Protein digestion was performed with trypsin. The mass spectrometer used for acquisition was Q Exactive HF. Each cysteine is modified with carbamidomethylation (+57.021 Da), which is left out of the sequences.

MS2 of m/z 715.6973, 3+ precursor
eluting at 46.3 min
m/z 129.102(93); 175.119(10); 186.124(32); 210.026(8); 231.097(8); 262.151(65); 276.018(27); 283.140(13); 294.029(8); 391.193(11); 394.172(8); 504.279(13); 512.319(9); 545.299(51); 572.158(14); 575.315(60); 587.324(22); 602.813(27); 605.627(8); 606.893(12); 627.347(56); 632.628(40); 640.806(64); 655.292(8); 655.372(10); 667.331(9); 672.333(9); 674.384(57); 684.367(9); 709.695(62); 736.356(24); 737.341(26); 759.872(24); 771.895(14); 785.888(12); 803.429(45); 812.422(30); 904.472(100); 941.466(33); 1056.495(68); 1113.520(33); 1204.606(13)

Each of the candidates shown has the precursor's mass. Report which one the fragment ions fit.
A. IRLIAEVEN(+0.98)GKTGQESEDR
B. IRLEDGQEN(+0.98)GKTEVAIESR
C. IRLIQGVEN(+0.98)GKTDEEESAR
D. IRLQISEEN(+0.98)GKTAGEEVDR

Which one? B, IRLEDGQEN(+0.98)GKTEVAIESR.

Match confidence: 99%
Annotation:
| m/z | ion |
|---|---|
| 175.12 | y1 |
| 262.15 | y2 |
| 391.19 | y3 |
| 504.28 | y4 |
| 575.32 | y5 |
| 674.38 | y6 |
| 803.43 | y7 |
| 904.47 | y8 |
| 545.30 | y10++ |
| 602.81 | y11++ |
| 667.33 | y12++ |
| 759.87 | y14++ |
| 512.32 | b4 |
| 627.35 | b5 |
| 684.37 | b6 |
| 812.42 | b7 |
| 941.47 | b8 |
| 1056.50 | b9 |
| 1113.52 | b10 |
| 736.36 | b13++ |
| 785.89 | b14++ |
| 709.70 | parent-H2O+++ |
| 186.12 | int. GK |
| 231.10 | int. TE |